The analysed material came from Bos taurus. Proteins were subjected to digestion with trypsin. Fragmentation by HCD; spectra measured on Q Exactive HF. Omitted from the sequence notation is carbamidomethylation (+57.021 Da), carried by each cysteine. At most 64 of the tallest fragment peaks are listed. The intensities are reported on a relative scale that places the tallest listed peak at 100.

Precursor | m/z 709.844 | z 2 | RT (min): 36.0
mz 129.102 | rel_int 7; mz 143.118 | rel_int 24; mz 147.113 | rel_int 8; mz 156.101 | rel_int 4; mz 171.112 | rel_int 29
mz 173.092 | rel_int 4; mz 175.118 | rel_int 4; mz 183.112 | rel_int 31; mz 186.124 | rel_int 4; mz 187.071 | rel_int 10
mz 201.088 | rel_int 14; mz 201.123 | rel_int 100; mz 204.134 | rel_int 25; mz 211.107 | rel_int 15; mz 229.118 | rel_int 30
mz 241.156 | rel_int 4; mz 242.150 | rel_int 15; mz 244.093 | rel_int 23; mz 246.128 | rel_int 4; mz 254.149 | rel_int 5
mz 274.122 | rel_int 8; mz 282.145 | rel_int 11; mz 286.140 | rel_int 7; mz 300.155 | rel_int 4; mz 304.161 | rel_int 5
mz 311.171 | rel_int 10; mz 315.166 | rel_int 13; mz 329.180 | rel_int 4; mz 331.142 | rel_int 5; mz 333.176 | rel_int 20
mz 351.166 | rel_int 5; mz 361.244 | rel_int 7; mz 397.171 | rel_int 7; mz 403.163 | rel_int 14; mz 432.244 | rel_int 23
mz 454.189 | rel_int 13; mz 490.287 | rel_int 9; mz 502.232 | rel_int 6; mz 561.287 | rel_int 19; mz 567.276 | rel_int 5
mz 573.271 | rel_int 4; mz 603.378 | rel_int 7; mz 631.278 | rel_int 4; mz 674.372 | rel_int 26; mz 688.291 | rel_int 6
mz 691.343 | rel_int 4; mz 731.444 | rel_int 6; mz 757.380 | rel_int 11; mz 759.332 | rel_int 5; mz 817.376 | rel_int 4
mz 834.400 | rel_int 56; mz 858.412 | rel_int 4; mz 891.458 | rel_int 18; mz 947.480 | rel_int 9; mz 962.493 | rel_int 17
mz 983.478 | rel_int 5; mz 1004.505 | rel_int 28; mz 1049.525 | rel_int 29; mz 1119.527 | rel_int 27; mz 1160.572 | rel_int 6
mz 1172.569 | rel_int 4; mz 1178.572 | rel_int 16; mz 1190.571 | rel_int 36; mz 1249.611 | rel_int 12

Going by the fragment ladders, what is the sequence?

The neutral mass is 1417.673 Da for the 2+ precursor at m/z 709.844.

y series, C-terminal end first, starting from the mass of water plus a proton (19.018):
y1 147.113: +128.095 = K
y2 204.134: +57.021 = G
y3 333.176: +129.042 = E
y4 432.244: +99.068 = V
y5 561.287: +129.043 = E
y6 674.372: +113.085 = L/I
y7 834.400: +160.028 = C(+57.02)
y8 947.480: +113.080 = L/I
y9 1004.505: +57.025 = G
y10 1119.527: +115.022 = D
y11 1190.571: +71.044 = A
From the final y ion to the whole peptide (MH+): 228.11 = a gap consistent with D + L/I, or E + V, or M + P

b series read N-terminus first; origin at a proton (1.007):
b2 229.118: +228.111 = a gap consistent with D + L/I, or E + V, or M + P
b3 300.155: +71.037 = A

The steps fix (228.111 Da)ADGLCLEVEGK, where a mass stands for residues that they leave open. L = Leu or Ile.

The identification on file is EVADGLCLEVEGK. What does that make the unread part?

- EV: calculated 228.111, observed 228.111
Its calculated mass is 1417.676 Da, and the precursor gives 1417.673.

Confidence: 0.99
Ions assigned: a2 (201.123), y7 (834.400), y11 (1190.571), b2 (229.118), y9 (1004.505), y10 (1119.527), y6 (674.372), y2 (204.134), ADG internal (244.093), y4 (432.244), y3 (333.176), y5 (561.287), b2-H2O (211.107), CLE internal (403.163), y3-H2O (315.166), b5-H2O (454.189), b3-H2O (282.145), AD internal (187.071), y8 (947.480), LC internal (274.122), y1 (147.113), VAD internal (286.140), b4-H2O (397.171), y1-H2O (129.102), CLEV internal (502.232), GLC internal (331.142), b6-H2O (567.276), y11-H2O (1172.569), LC-CO internal (246.128), y6-NH3++ (329.180), b3 (300.155), y7-NH3 (817.376), y2-H2O (186.124)
Another precursor seems to contribute: GLAESACQLETLK, charge 2, m/z 710.36; its peaks: b2 (171.112), b3 (242.150), y3 (361.244), y4 (490.287), y7 (891.458), y8 (962.493), y9 (1049.525), y10 (1178.572), y11 (1249.611)